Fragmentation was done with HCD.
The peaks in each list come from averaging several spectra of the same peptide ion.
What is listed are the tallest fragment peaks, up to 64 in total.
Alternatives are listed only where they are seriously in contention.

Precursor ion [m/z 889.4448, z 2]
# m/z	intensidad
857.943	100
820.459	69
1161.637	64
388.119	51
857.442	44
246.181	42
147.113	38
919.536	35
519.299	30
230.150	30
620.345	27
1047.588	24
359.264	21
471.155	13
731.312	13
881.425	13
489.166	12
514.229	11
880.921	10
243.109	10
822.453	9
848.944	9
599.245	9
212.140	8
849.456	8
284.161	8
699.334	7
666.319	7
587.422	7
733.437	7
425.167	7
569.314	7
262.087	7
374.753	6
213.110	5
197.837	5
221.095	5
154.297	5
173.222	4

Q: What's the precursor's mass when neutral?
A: 1776.875 Da = 2 × (m/z − 1.00728).

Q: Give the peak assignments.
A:
mz,ion
147.11,y1 +K
246.18,y2 +V
359.26,y3 +L
519.30,y4 +C(+57.02)
620.35,y5 +T
733.44,y6 +L
820.46,y7 +S
919.54,y8 +V
1047.59,y9 +Q
1161.64,y10 +N
388.12,b3 +E(-18.01)EM(+15.99)
489.17,b4 +T
731.31,b6 +KN
425.17,b4-CH4SO
471.16,b4-H2O
599.25,b5-H2O
514.23,b9-H2O^2
857.44,prec-CH4SO^2
880.92,prec-NH3^2
212.14,internal-TK-H2O
230.15,internal-TK
243.11,internal-NQ
262.09,internal-TC(+57.02)
881.43,prec-NH3^2 M+1

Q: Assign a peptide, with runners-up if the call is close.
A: E(-18.01)EM(+15.99)TKNQVSLTC(+57.02)LVK
Posterior probability: 99%

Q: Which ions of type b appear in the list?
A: b3, b4 and b6.

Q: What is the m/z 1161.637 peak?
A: m/z 1161.637 represents y10, namely the last 10 residues (NQVSLTCLVK), charge 1+.